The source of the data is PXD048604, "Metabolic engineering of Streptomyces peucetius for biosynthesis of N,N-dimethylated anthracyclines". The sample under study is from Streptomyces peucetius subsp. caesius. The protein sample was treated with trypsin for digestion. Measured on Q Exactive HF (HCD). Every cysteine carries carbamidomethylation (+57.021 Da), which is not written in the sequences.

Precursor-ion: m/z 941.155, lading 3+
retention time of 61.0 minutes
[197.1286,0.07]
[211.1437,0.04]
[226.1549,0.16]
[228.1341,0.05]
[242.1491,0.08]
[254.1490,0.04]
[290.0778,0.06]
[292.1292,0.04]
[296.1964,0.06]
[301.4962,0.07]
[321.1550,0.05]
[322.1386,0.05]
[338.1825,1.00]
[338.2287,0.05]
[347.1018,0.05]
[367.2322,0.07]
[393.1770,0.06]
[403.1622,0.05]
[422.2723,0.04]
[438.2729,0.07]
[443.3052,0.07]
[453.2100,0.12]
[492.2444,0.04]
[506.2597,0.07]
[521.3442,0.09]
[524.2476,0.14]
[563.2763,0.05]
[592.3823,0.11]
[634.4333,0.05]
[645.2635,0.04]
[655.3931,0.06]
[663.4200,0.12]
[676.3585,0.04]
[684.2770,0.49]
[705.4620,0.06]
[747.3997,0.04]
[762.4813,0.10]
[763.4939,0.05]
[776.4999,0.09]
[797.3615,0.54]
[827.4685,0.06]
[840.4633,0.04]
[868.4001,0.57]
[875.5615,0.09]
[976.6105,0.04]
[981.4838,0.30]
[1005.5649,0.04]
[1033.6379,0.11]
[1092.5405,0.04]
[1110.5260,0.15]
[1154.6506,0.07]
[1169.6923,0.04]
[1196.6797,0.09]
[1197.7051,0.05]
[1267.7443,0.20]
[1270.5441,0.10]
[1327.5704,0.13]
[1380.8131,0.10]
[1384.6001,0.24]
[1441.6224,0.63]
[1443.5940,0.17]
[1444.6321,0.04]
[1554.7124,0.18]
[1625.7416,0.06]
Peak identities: {"y_2 +YR": 338.1825, "y_3 +D": 453.2100, "y_4 +A": 524.2476, "y_5 +C": 684.2770, "y_6 +L": 797.3615, "y_7 +A": 868.4001, "y_8 +L": 981.4838, "y_9 +E": 1110.5260, "y_10 +C": 1270.5441, "y_11 +G": 1327.5704, "y_12 +G": 1384.6001, "y_13 +G": 1441.6224, "y_14 +L": 1554.7124, "y_15 +A": 1625.7416, "b_2 +IP": 211.1437, "b_6": 634.4333, "b_7 +A": 705.4620, "b_8 +A": 776.4999, "b_9 +V": 875.5615, "b_10 +T": 976.6105, "b_11 +G": 1033.6379, "b_13 +YA": 1267.7443, "b_14 +L": 1380.8131, "y_2-NH3": 321.1550, "PV internal": 197.1286, "PK internal": 226.1549, "LGG internal": 228.1341, "VAA internal": 242.1491, "GYA internal": 292.1292, "PVV internal": 296.1964, "TGY internal": 322.1386, "GCE internal": 347.1018, "PVVA internal": 367.2322, "TGYA internal": 393.1770, "CEL internal": 403.1622, "PVVAA internal": 438.2729, "PKPVV internal": 521.3442, "PKPVVA internal": 592.3823}
First choice: IPKPVVAAVTGYALGGGCELALCADYR, probability 99%
Chemical formula: C125H201N33O37S2
Theoretical neutral mass: 2820.4303 Da
Explained intensity: 80%
Taxon: Streptomyces peucetius